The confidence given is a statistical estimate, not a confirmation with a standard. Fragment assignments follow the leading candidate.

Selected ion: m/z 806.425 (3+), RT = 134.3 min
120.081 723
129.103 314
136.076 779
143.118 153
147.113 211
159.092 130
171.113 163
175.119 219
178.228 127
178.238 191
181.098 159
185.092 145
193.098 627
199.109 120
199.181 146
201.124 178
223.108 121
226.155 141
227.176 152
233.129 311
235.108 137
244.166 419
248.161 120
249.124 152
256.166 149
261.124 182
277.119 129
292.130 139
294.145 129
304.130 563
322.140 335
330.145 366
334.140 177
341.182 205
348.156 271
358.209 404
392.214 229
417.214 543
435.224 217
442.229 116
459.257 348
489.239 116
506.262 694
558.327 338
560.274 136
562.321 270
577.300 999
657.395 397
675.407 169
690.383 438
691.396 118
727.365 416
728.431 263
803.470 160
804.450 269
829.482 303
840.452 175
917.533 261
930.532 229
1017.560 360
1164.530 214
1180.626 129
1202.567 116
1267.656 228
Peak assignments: 147.113 = y1 | 244.166 = y2 | 358.209 = y3 | 459.257 = y4 | 558.327 = y5 | 657.395 = y6 | 728.431 = y7 | 829.482 = y8 | 930.532 = y9 | 1017.560 = y10 | 1180.626 = y11 | 1267.656 = y12 | 322.140 = b2 | 435.224 = b3 | 506.262 = b4 | 577.300 = b5 | 690.383 = b6 | 803.470 = b7 | 129.103 = y1-H2O | 226.155 = y2-H2O | 341.182 = y3-NH3 | 442.229 = y4-NH3 | 304.130 = b2-H2O | 417.214 = b3-H2O | 193.098 = a1 | 294.145 = a2 | 143.118 = internal AV-CO | 171.113 = internal AV | 185.092 = internal SP | 199.181 = internal LL-CO | 201.124 = internal LS | 227.176 = internal LL | 233.129 = internal PY-CO | 256.166 = internal IAA | 261.124 = internal PY | 330.145 = internal SPY-H2O | 348.156 = internal SPY | 136.076 = immonium Y
Assignment: (+57.02)-YTIAALLSPYSYSTTAVVTNPK (fair)

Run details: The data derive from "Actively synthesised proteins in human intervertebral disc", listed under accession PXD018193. The biological source of the sample is Homo sapiens. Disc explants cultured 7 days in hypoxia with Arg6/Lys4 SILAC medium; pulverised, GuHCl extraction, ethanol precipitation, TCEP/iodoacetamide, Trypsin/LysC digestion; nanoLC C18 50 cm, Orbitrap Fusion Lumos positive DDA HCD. Experimental condition: material: nucleus pulposus; treatment: ex vivo explant culture with heavy arginine and lysine in hypoxia (1% oxygen); time: 7 days; medium: arginine- and lysine-free alpha-MEM with 10% dialysed FBS, Arg6 and Lys4. The enzyme used for digestion was trypsin. Recorded with HCD fragmentation (instrument: Orbitrap Fusion Lumos).